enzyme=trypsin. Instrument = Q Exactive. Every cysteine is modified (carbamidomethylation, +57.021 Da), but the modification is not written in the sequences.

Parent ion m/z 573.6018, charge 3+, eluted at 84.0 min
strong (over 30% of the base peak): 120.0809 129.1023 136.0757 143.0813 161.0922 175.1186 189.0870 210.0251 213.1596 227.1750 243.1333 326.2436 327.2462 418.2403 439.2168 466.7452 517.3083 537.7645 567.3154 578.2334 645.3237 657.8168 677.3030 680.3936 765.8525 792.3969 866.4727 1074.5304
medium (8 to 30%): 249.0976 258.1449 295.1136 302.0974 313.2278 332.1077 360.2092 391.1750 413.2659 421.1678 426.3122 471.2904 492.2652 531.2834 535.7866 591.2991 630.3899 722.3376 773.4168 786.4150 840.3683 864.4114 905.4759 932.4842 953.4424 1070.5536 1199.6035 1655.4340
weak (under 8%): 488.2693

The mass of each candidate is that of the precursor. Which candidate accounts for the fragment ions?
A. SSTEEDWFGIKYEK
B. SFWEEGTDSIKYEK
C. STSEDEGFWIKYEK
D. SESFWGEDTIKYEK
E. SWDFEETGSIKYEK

(C)

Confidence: very high
Marked peaks:
120.0809  immonium F
129.1023  y1-H2O
136.0757  immonium Y
161.0922  a2
189.0870  b2
258.1449  y2-H2O
302.0974  int DEG
332.1077  int SED
391.1750  int GFW
439.2168  y3
535.7866  y8(2+)
567.3154  y4
591.2991  y9-H2O(2+)
657.8168  y10(2+)
680.3936  y5
722.3376  b12(2+)
765.8525  y12(2+)
866.4727  y6
1070.5536  y8
1199.6035  y9